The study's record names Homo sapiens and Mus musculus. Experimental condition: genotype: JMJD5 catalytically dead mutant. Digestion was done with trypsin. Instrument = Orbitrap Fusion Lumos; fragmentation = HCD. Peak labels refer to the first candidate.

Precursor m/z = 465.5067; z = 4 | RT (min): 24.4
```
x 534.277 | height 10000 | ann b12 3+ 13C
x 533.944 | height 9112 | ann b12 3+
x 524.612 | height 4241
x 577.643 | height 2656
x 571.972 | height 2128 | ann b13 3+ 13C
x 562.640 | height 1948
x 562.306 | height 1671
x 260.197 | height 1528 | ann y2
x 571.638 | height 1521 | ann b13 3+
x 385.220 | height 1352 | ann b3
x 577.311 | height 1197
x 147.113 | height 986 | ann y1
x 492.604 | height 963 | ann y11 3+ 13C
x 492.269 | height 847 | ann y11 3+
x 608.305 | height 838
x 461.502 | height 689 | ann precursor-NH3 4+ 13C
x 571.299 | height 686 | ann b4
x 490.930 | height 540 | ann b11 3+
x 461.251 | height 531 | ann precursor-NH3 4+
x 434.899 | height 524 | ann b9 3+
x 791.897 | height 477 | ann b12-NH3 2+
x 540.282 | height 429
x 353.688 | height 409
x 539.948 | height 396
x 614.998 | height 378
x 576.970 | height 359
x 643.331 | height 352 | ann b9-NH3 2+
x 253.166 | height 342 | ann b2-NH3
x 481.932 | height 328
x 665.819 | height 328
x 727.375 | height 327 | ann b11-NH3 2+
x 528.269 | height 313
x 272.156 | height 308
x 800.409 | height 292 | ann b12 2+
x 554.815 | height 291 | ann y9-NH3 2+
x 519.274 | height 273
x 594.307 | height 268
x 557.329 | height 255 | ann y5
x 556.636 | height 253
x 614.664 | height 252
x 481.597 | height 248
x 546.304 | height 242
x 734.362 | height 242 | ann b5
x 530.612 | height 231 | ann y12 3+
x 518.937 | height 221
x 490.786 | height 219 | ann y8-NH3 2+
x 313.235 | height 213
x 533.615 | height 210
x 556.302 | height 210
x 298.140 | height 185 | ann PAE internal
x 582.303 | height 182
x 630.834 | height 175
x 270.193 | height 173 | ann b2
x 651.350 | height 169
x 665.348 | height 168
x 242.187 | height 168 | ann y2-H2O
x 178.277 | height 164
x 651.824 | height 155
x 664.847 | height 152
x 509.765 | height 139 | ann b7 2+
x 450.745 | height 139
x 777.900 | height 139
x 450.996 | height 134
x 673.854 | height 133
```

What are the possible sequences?
IRDWYQRQRPAEIK
Probability correct: 99%

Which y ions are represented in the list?
y1, y2, y5, y11 and y12.